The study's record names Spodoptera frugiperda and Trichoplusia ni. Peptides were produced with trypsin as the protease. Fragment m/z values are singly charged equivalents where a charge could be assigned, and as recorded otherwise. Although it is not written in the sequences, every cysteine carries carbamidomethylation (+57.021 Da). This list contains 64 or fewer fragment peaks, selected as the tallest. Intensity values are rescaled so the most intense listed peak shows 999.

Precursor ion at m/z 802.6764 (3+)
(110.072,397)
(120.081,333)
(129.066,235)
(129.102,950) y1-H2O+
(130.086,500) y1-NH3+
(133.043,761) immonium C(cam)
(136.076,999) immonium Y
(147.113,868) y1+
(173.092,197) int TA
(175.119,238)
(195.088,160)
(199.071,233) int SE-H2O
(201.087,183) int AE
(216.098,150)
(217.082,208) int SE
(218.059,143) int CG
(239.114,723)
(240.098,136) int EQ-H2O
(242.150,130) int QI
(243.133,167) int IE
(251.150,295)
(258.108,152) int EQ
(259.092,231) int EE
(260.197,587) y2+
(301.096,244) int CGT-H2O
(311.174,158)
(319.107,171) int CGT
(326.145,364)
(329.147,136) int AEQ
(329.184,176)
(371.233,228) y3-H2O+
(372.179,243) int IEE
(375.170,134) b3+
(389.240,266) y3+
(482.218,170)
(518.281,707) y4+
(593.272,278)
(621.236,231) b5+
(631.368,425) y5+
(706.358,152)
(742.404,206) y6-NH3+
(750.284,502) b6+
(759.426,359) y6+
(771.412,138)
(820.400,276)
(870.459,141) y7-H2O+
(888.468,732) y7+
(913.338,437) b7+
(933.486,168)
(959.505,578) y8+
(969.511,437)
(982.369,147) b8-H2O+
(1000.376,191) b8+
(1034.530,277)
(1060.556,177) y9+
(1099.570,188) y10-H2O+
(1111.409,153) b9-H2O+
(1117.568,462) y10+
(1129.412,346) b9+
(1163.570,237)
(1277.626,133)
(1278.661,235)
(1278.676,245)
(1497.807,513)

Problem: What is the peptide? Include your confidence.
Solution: KMDMDEYSECGTAEQIEEIK, very strong, 99%

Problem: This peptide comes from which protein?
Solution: Hypoxia up-regulated protein 1 (LOC126910758, A0A9R0DNN6, Spodoptera frugiperda), residues 689 to 708; it is shared, with other genes numbering 1.